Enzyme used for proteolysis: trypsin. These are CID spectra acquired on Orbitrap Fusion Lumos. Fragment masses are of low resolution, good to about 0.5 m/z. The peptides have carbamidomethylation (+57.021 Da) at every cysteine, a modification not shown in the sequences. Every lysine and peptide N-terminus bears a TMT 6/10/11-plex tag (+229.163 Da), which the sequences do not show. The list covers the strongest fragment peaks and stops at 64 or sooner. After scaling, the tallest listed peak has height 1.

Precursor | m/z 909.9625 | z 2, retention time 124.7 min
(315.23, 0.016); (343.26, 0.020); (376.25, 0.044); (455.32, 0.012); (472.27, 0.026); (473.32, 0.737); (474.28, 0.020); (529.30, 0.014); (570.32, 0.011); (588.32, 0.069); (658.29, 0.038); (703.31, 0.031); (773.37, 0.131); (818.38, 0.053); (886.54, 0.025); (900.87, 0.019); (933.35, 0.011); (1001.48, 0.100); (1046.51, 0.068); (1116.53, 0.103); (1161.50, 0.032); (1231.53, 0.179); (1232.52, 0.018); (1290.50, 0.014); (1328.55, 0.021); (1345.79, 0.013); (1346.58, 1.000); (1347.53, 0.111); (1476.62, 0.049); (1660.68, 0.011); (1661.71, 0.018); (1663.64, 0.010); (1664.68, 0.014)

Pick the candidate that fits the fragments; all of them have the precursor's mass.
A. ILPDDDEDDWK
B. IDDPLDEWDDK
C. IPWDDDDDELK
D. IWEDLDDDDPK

Chosen: D (IWEDLDDDDPK).

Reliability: 99%
Annotated peaks: [(376.25, "y1 +K"), (473.32, "y2 +P"), (588.32, "y3 +D"), (703.31, "y4 +D"), (818.38, "y5 +D"), (1046.51, "y7 +LD"), (1161.50, "y8 +D"), (1476.62, "y10 +WE"), (343.26, "b1 +I"), (529.30, "b2 +W"), (658.29, "b3 +E"), (773.37, "b4 +D"), (886.54, "b5 +L"), (1001.48, "b6 +D"), (1116.53, "b7 +D"), (1231.53, "b8 +D"), (1346.58, "b9 +D"), (455.32, "y2-H2O"), (570.32, "y3-H2O"), (1328.55, "b9-H2O"), (315.23, "a1"), (474.28, "y2 13C"), (1232.52, "b8 13C"), (1347.53, "b9 13C")]